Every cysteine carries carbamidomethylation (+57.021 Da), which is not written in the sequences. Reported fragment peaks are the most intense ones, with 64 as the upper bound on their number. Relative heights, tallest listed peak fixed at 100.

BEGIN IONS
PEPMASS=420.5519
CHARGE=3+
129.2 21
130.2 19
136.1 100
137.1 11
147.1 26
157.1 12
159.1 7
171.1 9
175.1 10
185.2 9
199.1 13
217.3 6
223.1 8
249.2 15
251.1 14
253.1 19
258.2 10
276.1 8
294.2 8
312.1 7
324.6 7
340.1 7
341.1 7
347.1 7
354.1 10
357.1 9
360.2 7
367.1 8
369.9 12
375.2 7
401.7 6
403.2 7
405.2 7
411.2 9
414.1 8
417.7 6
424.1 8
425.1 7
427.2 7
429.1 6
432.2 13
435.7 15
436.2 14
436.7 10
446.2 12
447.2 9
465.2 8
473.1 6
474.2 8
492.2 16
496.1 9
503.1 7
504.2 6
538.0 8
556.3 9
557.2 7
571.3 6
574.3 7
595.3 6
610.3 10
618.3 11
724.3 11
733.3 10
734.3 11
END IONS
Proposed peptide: YLLHDWGVEK, firm, 99%
Formula: C60H86N14O16; Monoisotopic mass: 1258.6346 Da; Precursor error: -0.6 ppm; Bonds covered: 8 of 9; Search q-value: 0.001; Protein: Sulfite reductase [ferredoxin] (Tery_3544, Q10YP3); Protein positions: 326-335; Protein's organism: Trichodesmium erythraeum; Precursor neutral mass: 1258.634 Da; Residues whose order the peaks leave open: Y1-L2
Fragment assignments:
ion	m/z
immonium Y	136.1
y1+	147.1
y8++	492.2
a2+	249.2
y7++	435.7
y4+	432.2
y5+	618.3
y2-H2O+	258.2
y6+	733.3
y3-H2O+	357.1
y6++	367.1
y2+	276.1
y3+	375.2
immonium W	159.1

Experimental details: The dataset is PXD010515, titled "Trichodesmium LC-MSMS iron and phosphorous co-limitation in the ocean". Organism of origin: Trichodesmium erythraeum IMS101. Sample details: strain: IMS101. Cleaved with trypsin. Measurements were performed with Orbitrap Fusion as the instrument. Low-resolution MS/MS; allow 0.5 m/z on fragment masses.